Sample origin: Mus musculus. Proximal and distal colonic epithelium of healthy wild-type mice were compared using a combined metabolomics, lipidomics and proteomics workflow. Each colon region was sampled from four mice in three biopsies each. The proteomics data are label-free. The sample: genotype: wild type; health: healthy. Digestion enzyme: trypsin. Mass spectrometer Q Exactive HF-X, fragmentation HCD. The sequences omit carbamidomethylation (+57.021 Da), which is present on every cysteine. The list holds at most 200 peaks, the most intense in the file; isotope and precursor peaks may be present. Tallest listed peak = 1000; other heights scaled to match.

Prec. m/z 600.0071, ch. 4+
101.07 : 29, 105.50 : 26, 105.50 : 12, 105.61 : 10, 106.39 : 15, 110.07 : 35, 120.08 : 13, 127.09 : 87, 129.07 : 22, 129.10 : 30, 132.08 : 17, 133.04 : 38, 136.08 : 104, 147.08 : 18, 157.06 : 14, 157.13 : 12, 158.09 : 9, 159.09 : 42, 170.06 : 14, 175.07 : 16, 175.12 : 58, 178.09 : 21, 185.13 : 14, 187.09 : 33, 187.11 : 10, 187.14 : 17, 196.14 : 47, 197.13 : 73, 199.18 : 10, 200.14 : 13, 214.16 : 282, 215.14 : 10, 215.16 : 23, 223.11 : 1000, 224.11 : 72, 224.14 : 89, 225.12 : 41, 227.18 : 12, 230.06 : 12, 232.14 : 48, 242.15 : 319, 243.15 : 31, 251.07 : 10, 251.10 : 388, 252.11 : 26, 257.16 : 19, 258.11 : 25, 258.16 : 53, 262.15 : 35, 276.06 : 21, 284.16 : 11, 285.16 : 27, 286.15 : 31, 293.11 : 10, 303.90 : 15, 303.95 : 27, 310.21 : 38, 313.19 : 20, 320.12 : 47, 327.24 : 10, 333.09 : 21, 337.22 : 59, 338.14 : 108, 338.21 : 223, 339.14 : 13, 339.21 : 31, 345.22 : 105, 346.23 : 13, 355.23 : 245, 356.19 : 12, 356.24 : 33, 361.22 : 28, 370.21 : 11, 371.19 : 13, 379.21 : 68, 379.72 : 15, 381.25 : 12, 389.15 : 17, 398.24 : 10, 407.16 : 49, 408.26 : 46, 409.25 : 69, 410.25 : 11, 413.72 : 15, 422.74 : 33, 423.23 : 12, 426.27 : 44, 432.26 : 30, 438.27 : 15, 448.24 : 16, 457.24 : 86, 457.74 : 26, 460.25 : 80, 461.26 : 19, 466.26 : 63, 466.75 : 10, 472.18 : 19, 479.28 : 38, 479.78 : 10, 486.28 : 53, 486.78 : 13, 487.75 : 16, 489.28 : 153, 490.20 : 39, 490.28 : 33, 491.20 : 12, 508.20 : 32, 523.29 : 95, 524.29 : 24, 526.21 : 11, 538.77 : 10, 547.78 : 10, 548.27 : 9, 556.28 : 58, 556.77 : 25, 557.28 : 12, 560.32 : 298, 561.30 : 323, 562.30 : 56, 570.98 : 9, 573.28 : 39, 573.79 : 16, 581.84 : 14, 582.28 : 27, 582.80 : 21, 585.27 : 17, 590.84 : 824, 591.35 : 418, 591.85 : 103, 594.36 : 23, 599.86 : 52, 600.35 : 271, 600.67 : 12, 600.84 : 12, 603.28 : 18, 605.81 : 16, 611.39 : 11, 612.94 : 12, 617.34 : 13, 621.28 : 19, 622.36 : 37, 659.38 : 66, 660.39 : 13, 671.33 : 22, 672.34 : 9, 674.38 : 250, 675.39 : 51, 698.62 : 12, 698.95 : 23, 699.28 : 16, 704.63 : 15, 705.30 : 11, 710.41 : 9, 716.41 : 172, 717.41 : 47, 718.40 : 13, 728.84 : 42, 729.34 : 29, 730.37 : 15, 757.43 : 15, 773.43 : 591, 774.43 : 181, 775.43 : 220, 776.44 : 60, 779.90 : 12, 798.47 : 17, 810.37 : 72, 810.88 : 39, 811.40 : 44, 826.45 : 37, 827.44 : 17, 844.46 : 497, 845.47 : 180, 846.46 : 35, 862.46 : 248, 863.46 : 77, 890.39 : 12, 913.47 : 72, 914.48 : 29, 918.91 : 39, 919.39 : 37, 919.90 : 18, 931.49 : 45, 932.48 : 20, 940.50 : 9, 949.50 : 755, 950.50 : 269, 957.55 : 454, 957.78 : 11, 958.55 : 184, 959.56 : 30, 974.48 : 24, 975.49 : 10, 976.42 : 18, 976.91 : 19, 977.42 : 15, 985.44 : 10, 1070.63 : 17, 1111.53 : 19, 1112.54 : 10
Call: VWCDGCYDMVHYGHSNQLR (90%)
Modified residues: only the fixed ones; Formula: C102H145N31O31S3; Explained intensity: 7%; Cleavages seen: 12 of 18; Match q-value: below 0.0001
Fragment annotation: imm(Q) = 101.07, imm(H) = 110.07, imm(C(cam)) = 133.04, imm(Y) = 136.08, y1-NH3 = 158.09, imm(W) = 159.09, y1 = 175.12, a2 = 258.16, b2 = 286.15, y9 3+ = 371.19, y8 2+ = 487.75, y9 2+ = 556.28, y9 2+ isotope = 556.77, y10 2+ = 605.81, y15 3+ = 612.94, y5 = 617.34, y11 2+ = 671.33, y17 3+ = 704.63, y12 2+ = 728.84, y12 2+ isotope = 729.34, y13 2+ = 810.37, y13 2+ isotope = 810.88, y14 2+ = 890.39, y15 2+ = 918.91, y8 = 974.48, y8 isotope = 975.49, y16 2+ = 976.42, y16 2+ isotope = 976.91, y16 2+ 2nd isotope = 977.42, y9 = 1111.53
Likely also present: QLLAGGVAGAVSR, charge 2, m/z 599.85; its peaks: b2 = 242.15, y2 = 262.15, b3 = 355.23, y3 = 361.22, b4 = 426.27, y4 = 432.26, y5 = 489.28, y6 = 560.32, y7 = 659.38, y8 = 716.41, y9 = 773.43, y10 = 844.46, y11 = 957.55, y12 = 1070.63